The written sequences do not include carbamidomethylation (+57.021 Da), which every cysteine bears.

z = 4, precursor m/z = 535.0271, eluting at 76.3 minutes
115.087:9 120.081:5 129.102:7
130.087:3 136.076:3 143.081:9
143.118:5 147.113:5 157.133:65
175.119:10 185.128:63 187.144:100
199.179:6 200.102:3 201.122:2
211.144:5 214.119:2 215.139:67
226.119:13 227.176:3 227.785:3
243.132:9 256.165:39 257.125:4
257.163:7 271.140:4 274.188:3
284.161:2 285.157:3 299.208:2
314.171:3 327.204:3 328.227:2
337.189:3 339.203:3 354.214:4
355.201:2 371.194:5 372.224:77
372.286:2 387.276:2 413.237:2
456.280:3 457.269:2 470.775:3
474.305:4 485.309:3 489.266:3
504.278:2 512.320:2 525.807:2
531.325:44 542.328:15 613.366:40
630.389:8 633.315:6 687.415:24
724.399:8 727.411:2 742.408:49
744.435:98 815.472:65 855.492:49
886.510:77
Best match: AIGSKDDGKLDFSAVENGSVK, 0.90
Mods: none; Elemental formula: C91H149N25O34; Monoisotopic mass: 2136.0699 Da; Mass error: +4.4 ppm; Intensity explained: 22%; Bonds covered: 4 of 20; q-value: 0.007; Organism: Mus musculus; Stretches of unproven order: A1-I2, G3-V15, N17-V20
Labelled peaks:
y_1+ +K	147.11
y_5+	504.28
y_6+ +E	633.32
b_2+ +AI	185.13
y_1-H2O+	129.10
y_1-NH3+	130.09
y_4-H2O+	372.22
a_2+	157.13
int. GKL	299.21
imm F	120.08

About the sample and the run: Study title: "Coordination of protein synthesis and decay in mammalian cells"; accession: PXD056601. Material from Mus musculus was analysed. Proteolytic enzyme: trypsin. Instrument: Orbitrap Exploris 480, HCD.